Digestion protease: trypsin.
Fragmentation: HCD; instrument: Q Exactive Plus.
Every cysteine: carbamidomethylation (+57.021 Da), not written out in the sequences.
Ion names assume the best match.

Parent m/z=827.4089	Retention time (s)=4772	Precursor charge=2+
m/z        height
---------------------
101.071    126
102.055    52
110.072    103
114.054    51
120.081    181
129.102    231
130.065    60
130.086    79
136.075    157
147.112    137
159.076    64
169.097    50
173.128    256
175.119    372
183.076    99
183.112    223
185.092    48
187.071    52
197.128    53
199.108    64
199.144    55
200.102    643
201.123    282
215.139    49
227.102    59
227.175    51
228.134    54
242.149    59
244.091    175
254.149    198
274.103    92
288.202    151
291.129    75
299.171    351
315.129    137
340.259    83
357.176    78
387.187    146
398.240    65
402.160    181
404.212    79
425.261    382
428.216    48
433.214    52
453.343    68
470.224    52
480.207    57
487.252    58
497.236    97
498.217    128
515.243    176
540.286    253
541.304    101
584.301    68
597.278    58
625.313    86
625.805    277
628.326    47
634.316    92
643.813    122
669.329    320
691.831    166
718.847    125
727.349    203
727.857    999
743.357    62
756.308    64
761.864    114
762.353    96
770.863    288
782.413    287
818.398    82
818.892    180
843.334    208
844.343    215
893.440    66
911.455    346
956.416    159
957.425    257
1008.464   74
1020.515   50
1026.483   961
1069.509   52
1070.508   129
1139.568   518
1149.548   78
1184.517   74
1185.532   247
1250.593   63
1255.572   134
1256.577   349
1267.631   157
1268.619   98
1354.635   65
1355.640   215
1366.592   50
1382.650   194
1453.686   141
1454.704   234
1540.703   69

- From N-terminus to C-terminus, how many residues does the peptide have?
  Its length is 14 residues.

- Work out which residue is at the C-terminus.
  Residue: arginine (R).

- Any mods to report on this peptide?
  No, nothing to report.

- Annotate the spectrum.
  y8 at 1026.48, y9 at 1139.57, y3 at 425.26, y1 at 175.12, y7 at 911.46, y5 at 669.33, y13++ at 770.86, y6 at 782.41, b2 at 201.12, y10-NH3++ at 625.81, a2 at 173.13, y4 at 540.29, b2-H2O at 183.11, y12++ at 727.35, b3-H2O at 254.15, y11 at 1382.65, internal-SADQ at 402.16, precursor-NH3++ at 818.89, b5 at 515.24, internal-DQ at 244.09, y11++ at 691.83, y10 at 1267.63, y2 at 288.20, b4 at 387.19, y12 at 1453.69, internal-ADQ at 315.13, b5-NH3 at 498.22, imm(Q) at 101.07, y13-H2O++ at 761.86, imm(H) at 110.07, b5-H2O at 497.24, y13-NH3++ at 762.35, y10++ at 634.32, internal-SAD at 274.10, y10-H2O++ at 625.31, precursor-H2O++ at 818.40, internal-DQL at 357.18, y8-H2O at 1008.46, y13 at 1540.70, y7-H2O at 893.44, internal-SA at 159.08, y10-NH3 at 1250.59, b7 at 743.36, internal-QL at 242.15, a5 at 487.25, internal-AD at 187.07, imm(E) at 102.06, internal-ADQL at 428.22, b6 at 628.33

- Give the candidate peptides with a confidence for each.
  ISADQLDELEDHLR
Reliability: almost certain